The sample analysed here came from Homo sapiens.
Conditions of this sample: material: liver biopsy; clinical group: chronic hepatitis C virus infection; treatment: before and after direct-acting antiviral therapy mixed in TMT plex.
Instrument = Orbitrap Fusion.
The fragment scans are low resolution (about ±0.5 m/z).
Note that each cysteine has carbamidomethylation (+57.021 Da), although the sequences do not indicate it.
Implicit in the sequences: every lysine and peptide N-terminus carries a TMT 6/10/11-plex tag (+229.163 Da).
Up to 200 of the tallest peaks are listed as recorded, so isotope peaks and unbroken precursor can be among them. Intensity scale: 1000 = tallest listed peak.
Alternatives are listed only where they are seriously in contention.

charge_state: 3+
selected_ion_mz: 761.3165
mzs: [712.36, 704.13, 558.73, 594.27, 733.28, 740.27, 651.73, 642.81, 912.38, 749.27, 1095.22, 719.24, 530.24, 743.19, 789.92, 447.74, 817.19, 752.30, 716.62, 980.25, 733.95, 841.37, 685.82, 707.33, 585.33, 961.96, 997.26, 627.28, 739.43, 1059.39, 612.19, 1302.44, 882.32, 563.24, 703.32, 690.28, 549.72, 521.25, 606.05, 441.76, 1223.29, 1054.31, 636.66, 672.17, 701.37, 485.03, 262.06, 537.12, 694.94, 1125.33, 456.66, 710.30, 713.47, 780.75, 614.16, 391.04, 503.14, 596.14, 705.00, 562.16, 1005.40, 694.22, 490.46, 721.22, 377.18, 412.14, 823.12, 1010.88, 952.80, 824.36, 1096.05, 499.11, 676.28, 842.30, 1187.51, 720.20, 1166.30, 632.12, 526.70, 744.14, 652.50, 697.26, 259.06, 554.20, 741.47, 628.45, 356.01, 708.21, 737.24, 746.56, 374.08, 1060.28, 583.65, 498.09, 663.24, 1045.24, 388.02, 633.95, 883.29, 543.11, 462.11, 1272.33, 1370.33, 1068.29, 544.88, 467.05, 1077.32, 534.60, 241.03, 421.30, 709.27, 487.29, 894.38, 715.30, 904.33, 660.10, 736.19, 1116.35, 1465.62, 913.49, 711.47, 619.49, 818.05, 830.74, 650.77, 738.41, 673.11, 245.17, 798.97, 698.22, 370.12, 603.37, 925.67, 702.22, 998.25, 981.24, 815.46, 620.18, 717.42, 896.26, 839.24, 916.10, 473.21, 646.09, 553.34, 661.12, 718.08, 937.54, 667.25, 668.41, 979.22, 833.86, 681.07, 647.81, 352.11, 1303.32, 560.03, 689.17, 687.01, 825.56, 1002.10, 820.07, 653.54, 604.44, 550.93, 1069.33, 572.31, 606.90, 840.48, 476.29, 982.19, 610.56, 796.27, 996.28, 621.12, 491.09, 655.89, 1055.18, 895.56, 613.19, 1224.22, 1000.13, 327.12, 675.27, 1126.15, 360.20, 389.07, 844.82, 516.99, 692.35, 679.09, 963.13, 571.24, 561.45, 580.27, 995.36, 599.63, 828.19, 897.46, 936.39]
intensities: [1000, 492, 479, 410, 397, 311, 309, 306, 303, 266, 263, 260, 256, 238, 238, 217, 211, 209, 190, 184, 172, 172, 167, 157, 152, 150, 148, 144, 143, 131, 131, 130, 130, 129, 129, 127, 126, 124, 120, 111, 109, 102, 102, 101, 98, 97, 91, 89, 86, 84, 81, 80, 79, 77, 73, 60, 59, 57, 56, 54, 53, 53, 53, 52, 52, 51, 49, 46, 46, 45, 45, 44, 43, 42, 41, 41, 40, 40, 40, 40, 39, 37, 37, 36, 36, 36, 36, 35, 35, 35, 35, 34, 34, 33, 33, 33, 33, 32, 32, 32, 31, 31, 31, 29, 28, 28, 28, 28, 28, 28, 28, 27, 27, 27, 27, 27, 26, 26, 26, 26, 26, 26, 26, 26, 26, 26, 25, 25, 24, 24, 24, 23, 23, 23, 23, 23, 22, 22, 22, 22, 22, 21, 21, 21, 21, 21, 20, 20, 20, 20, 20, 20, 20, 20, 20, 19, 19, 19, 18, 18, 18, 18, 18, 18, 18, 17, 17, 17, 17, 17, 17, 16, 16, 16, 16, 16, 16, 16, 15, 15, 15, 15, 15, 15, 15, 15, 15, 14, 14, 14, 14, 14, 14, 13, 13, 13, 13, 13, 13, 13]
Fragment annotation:
ion	m/z
y(2)	262.06
y(7)-H3PO4++	441.76
b(6)++	456.66
y(8)-H3PO4++	499.11
b(7)++	530.24
y(9)-H3PO4++	534.60
y(4)	537.12
b(8)-H2O++	549.72
b(8)++	558.73
y(10)-H3PO4++	563.24
y(9)++	583.65
b(9)-H2O++	585.33
b(9)++	594.27
y(5)-H3PO4	606.05
y(5)-H3PO4 iso1	606.90
y(10)++	612.19
b(3)	627.28
b(3) iso1	628.45
y(11)-H3PO4++	636.66
b(10)-H2O++	642.81
b(10)++	651.73
y(12)-H3PO4++	672.17
y(11)++	685.82
y(5)	704.13
y(5) iso1	705.00
y(12)-H2O++ or a(4)	712.36
y(6)-H3PO4	719.24
y(6)-H3PO4 iso1	720.20
y(12)++	721.22
b(11)++	733.28
b(4)	740.27
b(4) iso1	741.47
b(12)++	789.92
y(6)	817.19
y(6) iso1	818.05
b(5)	841.37
b(5) iso1	842.30
y(7)-H3PO4	882.32
y(7)-H3PO4 iso1	883.29
b(6)-H2O	894.38
b(6)-H2O iso1	895.56
b(6)	912.38
b(6) iso1	913.49
b(15)-H3PO4++	961.96
y(7)	980.25
y(7) iso1	981.24
y(8)-H3PO4	997.26
y(8)-H3PO4 iso1	998.25
b(16)++	1054.31
b(7)	1059.39
b(7) iso1	1060.28
y(8)	1095.22
y(8) iso1	1096.05
b(8)	1116.35
y(10)-H3PO4	1125.33
y(10)-H3PO4 iso1	1126.15
y(9)	1166.30
b(9)	1187.51
y(10)	1223.29
y(10) iso1	1224.22
b(10)	1302.44
b(10) iso1	1303.32
y(11)	1370.33
b(11)	1465.62
Candidates:
1. M[Oxidation]SYLTAM[Oxidation]GADYLS[Phospho]CDSR (near certain)
Monoisotopic mass: 2280.9305 Da; Precursor mass error: -1.2 ppm; Protein's organism: Homo sapiens; Neutral mass: 2280.928 Da